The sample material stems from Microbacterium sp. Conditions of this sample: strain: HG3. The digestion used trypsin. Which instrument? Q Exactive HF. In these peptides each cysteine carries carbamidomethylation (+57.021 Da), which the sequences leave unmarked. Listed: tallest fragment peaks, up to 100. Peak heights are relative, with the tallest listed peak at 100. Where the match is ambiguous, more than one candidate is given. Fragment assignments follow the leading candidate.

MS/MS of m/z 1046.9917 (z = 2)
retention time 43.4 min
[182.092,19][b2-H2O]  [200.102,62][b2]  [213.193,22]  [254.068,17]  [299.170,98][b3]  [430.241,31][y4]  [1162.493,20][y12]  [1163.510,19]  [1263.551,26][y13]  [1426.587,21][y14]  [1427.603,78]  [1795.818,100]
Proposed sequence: QAVPASIYTGPSSDSSDAPSR (90%)
Modified residues: none | Calculated mass: 2091.9709 Da | Cleavages seen: 6 of 20 | Measured neutral mass: 2091.969 Da